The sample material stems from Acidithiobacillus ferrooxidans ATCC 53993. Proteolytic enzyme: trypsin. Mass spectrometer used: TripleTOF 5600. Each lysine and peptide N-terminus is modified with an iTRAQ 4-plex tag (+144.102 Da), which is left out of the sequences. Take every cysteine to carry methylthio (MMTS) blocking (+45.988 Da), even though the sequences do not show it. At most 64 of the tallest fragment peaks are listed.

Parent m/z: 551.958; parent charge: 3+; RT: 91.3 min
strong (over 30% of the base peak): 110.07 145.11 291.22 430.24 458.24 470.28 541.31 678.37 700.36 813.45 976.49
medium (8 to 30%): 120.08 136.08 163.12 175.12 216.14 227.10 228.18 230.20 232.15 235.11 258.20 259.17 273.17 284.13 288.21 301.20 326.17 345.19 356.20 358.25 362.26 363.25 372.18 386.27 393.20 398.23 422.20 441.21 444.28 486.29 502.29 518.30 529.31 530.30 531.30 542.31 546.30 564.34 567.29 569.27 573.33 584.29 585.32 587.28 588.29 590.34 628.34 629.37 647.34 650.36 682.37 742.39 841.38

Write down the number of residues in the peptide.
13 residues.

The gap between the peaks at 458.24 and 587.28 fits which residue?
The observed gap, 129.04, agrees with the residue mass of glutamate (E), 129.04.

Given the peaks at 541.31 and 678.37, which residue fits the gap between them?
Peak-to-peak difference 137.06; matches histidine (H), residue mass 137.06.

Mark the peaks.
110.07 is imm. H; 136.08 is imm. Y; 175.12 is y1; 227.10 is internal EP; 258.20 is b1; 441.21 is y4-NH3; 458.24 is y4; 470.28 is b3; 541.31 is b4; 569.27 is y5-H2O; 584.29 is y10-NH3^2+; 587.28 is y5; 647.34 is b10^2+; 678.37 is b5; 700.36 is y6; 813.45 is y7; 976.49 is y8

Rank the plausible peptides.
IPDAHYLLEPEGR, probability 99%

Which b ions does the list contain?
b1, b3, b4, b5 and b10.

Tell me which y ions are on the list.
y1, y4, y5, y6, y7 and y8.

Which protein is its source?
mannose-1-phosphate guanylyltransferase (DN052_11070, A0A2W1K2H7), residues 81 to 93.

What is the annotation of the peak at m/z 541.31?
The ion b4 accounts for m/z 541.31: the first 4 residues (IPDA), charge 1+.